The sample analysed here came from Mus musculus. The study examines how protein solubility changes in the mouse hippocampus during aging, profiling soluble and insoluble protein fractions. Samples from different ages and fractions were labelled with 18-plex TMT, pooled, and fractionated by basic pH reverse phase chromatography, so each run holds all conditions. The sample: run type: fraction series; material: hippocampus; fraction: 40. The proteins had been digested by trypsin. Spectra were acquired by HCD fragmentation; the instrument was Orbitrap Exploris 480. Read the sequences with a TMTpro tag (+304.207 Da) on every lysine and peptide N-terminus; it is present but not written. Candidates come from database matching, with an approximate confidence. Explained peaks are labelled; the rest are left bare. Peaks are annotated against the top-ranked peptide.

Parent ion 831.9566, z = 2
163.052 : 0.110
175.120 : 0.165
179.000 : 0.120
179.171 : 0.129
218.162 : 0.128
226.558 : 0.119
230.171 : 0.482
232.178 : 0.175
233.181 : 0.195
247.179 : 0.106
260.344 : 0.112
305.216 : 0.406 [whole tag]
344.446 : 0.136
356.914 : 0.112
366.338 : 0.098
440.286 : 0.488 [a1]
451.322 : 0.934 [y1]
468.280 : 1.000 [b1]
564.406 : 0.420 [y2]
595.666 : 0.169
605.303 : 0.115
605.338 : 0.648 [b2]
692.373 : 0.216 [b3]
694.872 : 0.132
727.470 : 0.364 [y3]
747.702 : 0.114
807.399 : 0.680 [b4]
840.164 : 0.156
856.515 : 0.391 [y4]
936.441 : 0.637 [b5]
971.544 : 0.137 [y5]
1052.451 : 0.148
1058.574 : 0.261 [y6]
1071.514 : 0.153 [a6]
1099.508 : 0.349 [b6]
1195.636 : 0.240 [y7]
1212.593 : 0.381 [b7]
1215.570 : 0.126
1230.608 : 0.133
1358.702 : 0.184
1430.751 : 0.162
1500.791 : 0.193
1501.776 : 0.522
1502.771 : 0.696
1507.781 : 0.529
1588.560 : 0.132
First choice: YHSDEYIK
ID confidence: 99%
Competing matches: none found
Modifications: only the fixed ones
Molecular formula: C64[13C]14H117N13[15N]4O22
Calculated mass: 1661.8910 Da
Precursor mass error: +4.6 ppm
Cleavages seen: 7 of 7
Precursor neutral mass: 1661.899 Da